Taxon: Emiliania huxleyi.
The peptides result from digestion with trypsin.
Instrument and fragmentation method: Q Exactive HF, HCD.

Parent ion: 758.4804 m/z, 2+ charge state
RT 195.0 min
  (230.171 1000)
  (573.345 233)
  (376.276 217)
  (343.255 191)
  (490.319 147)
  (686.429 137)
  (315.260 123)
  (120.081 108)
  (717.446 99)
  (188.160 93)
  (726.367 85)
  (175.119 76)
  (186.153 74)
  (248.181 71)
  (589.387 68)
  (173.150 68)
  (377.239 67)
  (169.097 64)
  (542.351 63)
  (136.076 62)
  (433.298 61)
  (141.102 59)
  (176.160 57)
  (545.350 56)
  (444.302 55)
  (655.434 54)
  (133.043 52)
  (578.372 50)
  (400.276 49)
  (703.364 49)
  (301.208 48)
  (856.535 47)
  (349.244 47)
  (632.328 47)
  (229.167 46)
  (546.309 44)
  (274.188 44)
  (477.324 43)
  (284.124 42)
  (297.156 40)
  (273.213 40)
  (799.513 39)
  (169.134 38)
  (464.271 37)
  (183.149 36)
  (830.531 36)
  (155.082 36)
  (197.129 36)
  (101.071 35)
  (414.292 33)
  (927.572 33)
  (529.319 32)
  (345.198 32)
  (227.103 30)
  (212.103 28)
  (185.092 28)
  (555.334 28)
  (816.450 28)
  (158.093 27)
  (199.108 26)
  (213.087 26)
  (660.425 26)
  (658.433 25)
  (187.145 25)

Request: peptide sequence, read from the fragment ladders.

Precursor m/z 758.4804 at 2+ works out to 1514.946 Da neutral mass.

y ions: C-terminus first, starting mass water plus a proton (19.018):
y1 376.276: +357.258 = K(+229.16)
y2 433.298: +57.022 = G
y3 490.319: +57.021 = G
y4 589.387: +99.068 = V
y5 660.425: +71.038 = A
y6 717.446: +57.021 = G
y7 830.531: +113.085 = L/I
Delta mass, final y ion to intact peptide (MH+): 685.42 = residues left unassigned

Here is the b series, read from the N-terminus and starting from a proton (1.007):
b1 343.255: +342.248 = L/I with the terminal +229.16
b2 444.302: +101.047 = T
b3 573.345: +129.043 = E
b4 686.429: +113.084 = L/I
b5 799.513: +113.084 = L/I
b6 856.535: +57.022 = G
b7 927.572: +71.037 = A

For the matched peptide, (+229.16)-LTELIGAVGGK(+229.16), the calculated mass is 1514.944 Da. The masses do not tell L from I, so that choice is not read from the ladders.

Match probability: 0.99
Annotated peaks: 230.171: tag ion; 315.260: a1; 343.255: b1; 376.276: y1; 433.298: y2; 444.302: b2; 490.319: y3; 545.350: a3; 555.334: b3-H2O; 573.345: b3; 589.387: y4; 658.433: a4; 660.425: y5; 686.429: b4; 717.446: y6; 799.513: b5; 830.531: y7; 856.535: b6; 927.572: b7